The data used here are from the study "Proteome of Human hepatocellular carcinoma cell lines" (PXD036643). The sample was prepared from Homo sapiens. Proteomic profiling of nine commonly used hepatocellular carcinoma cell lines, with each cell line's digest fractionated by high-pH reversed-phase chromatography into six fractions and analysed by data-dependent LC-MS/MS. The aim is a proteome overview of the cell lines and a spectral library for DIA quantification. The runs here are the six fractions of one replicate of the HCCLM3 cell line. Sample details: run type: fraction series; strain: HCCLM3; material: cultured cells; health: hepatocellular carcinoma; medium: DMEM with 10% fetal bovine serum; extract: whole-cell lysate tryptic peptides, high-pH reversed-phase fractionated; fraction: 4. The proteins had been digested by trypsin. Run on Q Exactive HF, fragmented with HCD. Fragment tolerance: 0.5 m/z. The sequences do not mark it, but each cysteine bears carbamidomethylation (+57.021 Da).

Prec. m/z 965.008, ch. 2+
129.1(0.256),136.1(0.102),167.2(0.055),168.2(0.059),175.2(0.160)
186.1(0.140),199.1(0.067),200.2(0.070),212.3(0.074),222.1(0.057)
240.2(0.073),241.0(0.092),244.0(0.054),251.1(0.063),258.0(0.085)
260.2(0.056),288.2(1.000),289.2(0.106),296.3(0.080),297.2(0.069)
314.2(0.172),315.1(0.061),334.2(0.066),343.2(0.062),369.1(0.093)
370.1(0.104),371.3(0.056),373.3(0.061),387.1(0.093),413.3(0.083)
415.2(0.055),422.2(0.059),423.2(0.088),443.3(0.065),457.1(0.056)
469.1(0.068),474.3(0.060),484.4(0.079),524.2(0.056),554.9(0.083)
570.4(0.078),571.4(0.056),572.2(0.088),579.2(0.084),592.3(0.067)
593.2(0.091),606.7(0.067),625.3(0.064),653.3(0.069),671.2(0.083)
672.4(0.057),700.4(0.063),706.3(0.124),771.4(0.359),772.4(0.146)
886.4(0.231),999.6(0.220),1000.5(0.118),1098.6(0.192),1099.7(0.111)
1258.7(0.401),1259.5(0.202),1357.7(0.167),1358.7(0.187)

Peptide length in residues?
Length: 17 residues.

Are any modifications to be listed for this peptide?
Nope.

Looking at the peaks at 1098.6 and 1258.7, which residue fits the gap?
The peaks are 160.1 apart, matching cysteine (C) with carbamidomethylation with residue mass 160.0.

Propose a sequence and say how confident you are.
GKQEEVCVIDALLADIR
P(correct): 0.99
Other contenders: none

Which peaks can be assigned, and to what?
- 168.2: b2-H2O
- 175.2: y1
- 186.1: b2
- 288.2: y2
- 296.3: b3-H2O
- 314.2: b3
- 415.2: a4
- 443.3: b4
- 474.3: y4
- 570.4: y5-NH3
- 572.2: b5
- 653.3: b6-H2O
- 671.2: b6
- 700.4: y6
- 771.4: y7
- 772.4: y7 iso1
- 886.4: y8
- 999.6: y9
- 1000.5: y9 iso1
- 1098.6: y10
- 1099.7: y10 iso1
- 1258.7: y11
- 1259.5: y11 iso1
- 1357.7: y12